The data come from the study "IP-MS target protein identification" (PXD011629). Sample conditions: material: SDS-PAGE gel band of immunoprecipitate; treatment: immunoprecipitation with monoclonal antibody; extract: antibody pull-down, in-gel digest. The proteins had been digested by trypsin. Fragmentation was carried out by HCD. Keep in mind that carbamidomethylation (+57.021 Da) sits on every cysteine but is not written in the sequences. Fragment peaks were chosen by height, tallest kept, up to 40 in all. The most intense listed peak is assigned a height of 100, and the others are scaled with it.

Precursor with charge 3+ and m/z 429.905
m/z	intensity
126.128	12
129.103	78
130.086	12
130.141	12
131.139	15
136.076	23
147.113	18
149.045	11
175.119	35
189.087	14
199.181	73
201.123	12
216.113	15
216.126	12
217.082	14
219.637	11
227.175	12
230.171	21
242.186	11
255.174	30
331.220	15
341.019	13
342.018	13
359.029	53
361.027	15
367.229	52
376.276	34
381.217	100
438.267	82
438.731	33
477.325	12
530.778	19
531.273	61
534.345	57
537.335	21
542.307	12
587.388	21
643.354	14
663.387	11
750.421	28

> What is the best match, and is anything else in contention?
#1 LIANN[Deamidated]TTVERR 98%

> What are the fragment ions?
m/z 175.119: y1
m/z 199.181: a2
m/z 227.175: b2
m/z 331.220: y2
m/z 381.217: y6 2+
m/z 438.731: y7 2+
m/z 531.273: y9 2+
m/z 542.307: y4-NH3
m/z 643.354: y5-NH3

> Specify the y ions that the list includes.
y1, y2, y6, y7 and y9.

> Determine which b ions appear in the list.
b2.

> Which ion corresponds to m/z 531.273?
The peak at m/z 531.273 comes from y9 2+, that is, the last 9 residues (ANNTTVERR), charge 2+.

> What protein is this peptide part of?
Actin-like protein 6A (ACTL6A, O96019, Homo sapiens), residues 380 to 390; the same sequence is also encoded elsewhere (other genes: 1).